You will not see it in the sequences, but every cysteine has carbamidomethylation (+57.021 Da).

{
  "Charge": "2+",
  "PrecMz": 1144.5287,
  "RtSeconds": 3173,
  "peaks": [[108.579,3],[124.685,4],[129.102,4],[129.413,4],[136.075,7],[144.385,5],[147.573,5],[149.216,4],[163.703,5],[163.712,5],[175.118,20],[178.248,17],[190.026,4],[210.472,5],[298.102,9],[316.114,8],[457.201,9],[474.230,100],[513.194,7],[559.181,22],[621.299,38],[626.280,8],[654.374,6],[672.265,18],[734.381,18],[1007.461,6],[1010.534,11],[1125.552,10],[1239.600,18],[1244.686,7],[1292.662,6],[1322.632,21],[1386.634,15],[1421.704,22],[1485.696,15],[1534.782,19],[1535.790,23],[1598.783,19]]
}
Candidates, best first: {"EDAM[+15.9949]GGILVM[+15.9949]NDYILFPSDR": "99%"}
PTMs: oxidation on M4 and oxidation on M10
Elemental formula: C99H154N24O34S2
Calculated mass: 2287.0501 Da
Precursor mass error: -3.2 ppm
Share of listed intensity explained: 83%
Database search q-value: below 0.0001
Order not shown by the fragments: E1-A3, M4-I7, Y13-I14, P17-D19
What each peak is: 175.118 = y1; 474.230 = y4; 621.299 = y5; 734.381 = y6; 1010.534 = y8; 1125.552 = y9; 1239.600 = y10; 1386.634 = y11; 1485.696 = y12; 1598.783 = y13; 316.114 = b3; 457.201 = y4-17; 1322.632 = y11-64; 1421.704 = y12-64; 1534.782 = y13-64; 298.102 = b3-18; 513.194 = b6-64; 559.181 = b6-18; 626.280 = b7-64; 672.265 = b7-18; 136.075 = immonium Y; 1535.790 = y13-64 isotope

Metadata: This one is from Prevotella intermedia ATCC 25611 = DSM 20706. Sample conditions: strain: ATCC 25611. The protease used was trypsin. Data acquired on Orbitrap Fusion Lumos.